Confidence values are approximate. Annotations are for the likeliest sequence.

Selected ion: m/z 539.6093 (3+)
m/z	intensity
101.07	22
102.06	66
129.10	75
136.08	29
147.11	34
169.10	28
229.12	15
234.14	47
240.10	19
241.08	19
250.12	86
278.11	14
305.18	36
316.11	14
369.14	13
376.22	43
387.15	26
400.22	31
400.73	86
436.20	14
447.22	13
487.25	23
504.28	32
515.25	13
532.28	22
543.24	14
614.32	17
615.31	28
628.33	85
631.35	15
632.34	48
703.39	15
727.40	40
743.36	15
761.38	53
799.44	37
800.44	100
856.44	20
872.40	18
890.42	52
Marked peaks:
  628.33 b6
  129.10 y1-H2O
  102.06 imm. E
  761.38 y7
  890.42 y8
  632.34 y6
  234.14 y2
  376.22 y4
  727.40 b7
  305.18 y3
  147.11 y1
  504.28 y5
  615.31 y6-NH3
  387.15 int. EEQ
  487.25 y5-NH3
  101.07 imm. Q
  856.44 b8
  872.40 y8-H2O
  614.32 y6-H2O
  229.12 int. VE
  743.36 y7-H2O
  316.11 int. ADE
  369.14 int. EEQ-H2O
Top candidate: LKADEAVEEQQAASK
Probability: 99%
Runners-up: -
Molecular formula: C67H113N19O27 | Monoisotopic mass: 1615.8053 Da | Intensity explained: 60% | Cleavages seen: 9 of 14 | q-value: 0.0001 | Neutral mass: 1615.806 Da

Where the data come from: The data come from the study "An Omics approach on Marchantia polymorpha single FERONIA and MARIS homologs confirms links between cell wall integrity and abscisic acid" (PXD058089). Organism of origin: Marchantia polymorpha. Proteins were proteolysed with trypsin. Run on Q Exactive Plus, fragmented with HCD.